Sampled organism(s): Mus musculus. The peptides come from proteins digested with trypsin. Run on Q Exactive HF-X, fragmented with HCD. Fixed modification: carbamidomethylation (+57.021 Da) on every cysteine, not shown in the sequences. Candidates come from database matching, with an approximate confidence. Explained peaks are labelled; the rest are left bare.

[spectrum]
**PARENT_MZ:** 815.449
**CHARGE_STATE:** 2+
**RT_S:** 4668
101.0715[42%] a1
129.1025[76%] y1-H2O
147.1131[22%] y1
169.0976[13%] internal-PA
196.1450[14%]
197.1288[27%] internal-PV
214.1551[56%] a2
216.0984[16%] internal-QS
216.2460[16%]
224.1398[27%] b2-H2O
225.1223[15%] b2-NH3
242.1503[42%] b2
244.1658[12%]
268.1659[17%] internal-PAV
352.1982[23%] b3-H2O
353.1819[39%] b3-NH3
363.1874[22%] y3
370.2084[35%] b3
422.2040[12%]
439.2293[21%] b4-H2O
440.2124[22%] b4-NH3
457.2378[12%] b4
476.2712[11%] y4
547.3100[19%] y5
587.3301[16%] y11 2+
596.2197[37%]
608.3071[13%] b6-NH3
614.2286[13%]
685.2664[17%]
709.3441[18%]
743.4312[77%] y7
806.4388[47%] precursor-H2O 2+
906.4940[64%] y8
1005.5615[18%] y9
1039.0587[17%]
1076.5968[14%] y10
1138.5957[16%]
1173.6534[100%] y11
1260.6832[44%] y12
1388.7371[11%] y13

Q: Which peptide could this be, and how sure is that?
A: QLQSPAVYPVALSEK
Match probability: 99%
Alternative assignments: nothing close